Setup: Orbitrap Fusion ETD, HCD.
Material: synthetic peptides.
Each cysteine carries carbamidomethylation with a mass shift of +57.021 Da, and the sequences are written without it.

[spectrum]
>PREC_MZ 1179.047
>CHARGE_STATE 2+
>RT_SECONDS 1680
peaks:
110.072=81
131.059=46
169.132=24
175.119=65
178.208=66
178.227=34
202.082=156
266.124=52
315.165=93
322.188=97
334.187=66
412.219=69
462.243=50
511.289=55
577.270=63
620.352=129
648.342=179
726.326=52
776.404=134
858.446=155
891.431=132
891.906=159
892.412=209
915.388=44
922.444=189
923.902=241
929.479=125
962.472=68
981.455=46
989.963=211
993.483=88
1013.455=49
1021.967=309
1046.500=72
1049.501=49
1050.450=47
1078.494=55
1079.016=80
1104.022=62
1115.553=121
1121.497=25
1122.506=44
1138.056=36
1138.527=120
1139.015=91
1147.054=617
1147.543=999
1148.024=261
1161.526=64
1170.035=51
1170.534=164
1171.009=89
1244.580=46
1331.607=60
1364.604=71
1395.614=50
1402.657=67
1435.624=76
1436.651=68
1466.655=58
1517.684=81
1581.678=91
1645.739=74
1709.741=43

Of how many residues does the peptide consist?
It has 21 residues.

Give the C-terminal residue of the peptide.
Arginine, symbol R.

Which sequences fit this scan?
SNLPVHQDASEGEAPVQM(+15.99)EFR
Estimated confidence: almost certain
Not ruled out: none close

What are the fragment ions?
y1 = 175.12 | y2 = 322.19 | y5 = 726.33 | y7 = 922.44 | y8 = 993.48 | y12 = 1395.61 | y13 = 1466.66 | y14 = 1581.68 | y15 = 1709.74 | y16++ = 923.90 | y18++ = 1021.97 | y19++ = 1078.49 | b2 = 202.08 | b3 = 315.17 | b4 = 412.22 | b5 = 511.29 | b6 = 648.34 | b7 = 776.40 | b8 = 891.43 | b9 = 962.47 | b10 = 1049.50 | b13 = 1364.60 | y7-CH4SO = 858.45 | y8-CH4SO = 929.48 | y10-CH4SO = 1115.55 | y11-CH4SO = 1244.58 | y12-CH4SO = 1331.61 | y13-CH4SO = 1402.66 | y14-CH4SO = 1517.68 | y15-CH4SO = 1645.74 | y16-CH4SO++ = 891.91 | y16-NH3++ = 915.39 | y18-CH4SO++ = 989.96 | y18-NH3++ = 1013.46 | y19-CH4SO++ = 1046.50 | b11-NH3 = 1161.53 | a6 = 620.35 | prec-CH4SO++ = 1147.05 | prec-H2O++ = 1170.04 | prec-NH3++ = 1170.53 | internal-PVH = 334.19 | internal-PVHQ = 462.24 | internal-PVHQD = 577.27 | imm H = 110.07 | y16-CH4SO++ isotope = 892.41 | prec-CH4SO++ isotope = 1147.54

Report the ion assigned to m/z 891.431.
That peak, m/z 891.431, is b8: the first 8 residues (SNLPVHQD), charge 1+.